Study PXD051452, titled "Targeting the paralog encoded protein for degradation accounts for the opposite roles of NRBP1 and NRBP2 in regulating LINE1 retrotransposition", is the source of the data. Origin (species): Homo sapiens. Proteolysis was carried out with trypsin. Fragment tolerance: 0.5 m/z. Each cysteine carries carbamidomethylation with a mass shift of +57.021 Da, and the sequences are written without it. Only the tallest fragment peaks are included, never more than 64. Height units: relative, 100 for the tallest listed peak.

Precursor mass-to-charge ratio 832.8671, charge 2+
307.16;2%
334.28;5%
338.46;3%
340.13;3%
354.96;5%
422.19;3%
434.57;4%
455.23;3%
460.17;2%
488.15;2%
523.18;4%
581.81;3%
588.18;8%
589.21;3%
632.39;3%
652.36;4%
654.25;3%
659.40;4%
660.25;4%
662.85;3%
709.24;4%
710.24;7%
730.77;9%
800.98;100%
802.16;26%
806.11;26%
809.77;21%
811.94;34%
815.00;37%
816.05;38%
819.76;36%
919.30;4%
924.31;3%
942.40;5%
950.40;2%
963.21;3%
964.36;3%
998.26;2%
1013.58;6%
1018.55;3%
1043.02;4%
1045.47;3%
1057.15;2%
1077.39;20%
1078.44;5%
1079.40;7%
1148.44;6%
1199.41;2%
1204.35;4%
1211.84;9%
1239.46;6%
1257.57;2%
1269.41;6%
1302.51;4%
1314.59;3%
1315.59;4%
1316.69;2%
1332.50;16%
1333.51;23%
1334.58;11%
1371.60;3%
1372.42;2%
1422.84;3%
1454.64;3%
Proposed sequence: M(ox)GKPSAPQEAEDNM(ox)K
Confidence: strong, 90%
Could also be: n/a
Modifications: oxidation on M1 and oxidation on M14
Molecular formula: C66H109N19O27S2
Precursor mass error: +0.9 ppm
Explained intensity: 18%
Bond coverage: 9 of 14
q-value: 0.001
Protein: LEM domain-containing protein 2 (LEMD2, Q8NC56)
Residues: 233-247
Observed mass: 1663.720 Da
Order taken from the database: M1-G2, P4-S5, P7-E9, M14-K15
Peaks accounted for:
mz,ion
523.18,y4
652.36,y5
1077.39,y9
1148.44,y10
1332.50,y12
730.77,y13(2+)
588.18,b6
942.40,b9
1257.57,b12
1371.60,b13
1314.59,y12-H2O
1315.59,y12-NH3
924.31,b9-H2O
1239.46,b12-H2O
589.21,b6 isotope
1078.44,y9 isotope
1316.69,y12-NH3 isotope
1372.42,b13 isotope